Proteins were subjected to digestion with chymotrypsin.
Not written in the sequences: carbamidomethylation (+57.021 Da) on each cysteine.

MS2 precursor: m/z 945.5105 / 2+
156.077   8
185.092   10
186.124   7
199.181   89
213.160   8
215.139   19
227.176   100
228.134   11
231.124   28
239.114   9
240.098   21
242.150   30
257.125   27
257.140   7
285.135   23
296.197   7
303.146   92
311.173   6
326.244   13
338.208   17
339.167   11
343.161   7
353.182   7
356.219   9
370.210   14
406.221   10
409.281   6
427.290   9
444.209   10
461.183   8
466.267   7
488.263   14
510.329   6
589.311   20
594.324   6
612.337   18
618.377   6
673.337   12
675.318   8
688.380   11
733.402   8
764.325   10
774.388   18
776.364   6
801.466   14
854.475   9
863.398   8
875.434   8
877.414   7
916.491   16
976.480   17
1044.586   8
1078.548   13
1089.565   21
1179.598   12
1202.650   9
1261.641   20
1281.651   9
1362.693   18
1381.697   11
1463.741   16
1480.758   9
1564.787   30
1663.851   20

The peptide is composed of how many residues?
17 residues long.

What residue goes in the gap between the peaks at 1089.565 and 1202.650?
The spacing of 113.085 matches leucine or isoleucine (L/I), whose residue mass is 113.084.

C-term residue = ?
F, phenylalanine.

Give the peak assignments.
303.146: y2 +HF
488.263: y4 +GK
589.311: y5 +T
688.380: y6 +V
801.466: y7 +I
916.491: y8 +D
1044.586: y9 +K
1261.641: y11 +GC
1362.693: y12 +T
1463.741: y13 +T
1564.787: y14 +T
1663.851: y15 +V
227.176: b2 +II
326.244: b3 +V
427.290: b4 +T
1089.565: b10
1202.650: b11 +I
285.135: y2-H2O
673.337: y12-NH3²⁺
774.388: y14-NH3²⁺
409.281: b4-H2O
510.329: b5-H2O
199.181: a2
186.124: int(GK)
213.160: int(IV)
461.183: int(GCKD)

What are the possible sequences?
IIVTTTGCKDIVTGKHF (99%)

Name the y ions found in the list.
y2, y4, y5, y6, y7, y8, y9, y11, y12, y13, y14 and y15.

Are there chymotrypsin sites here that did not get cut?
Missed cleavages: none.

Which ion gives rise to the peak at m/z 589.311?
The ion observed at m/z 589.311 is y5. It represents the last 5 residues (TGKHF), charge 1+.

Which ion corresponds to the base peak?
At m/z 227.176 the ion is b2, which denotes the first 2 residues (II), charge 1+.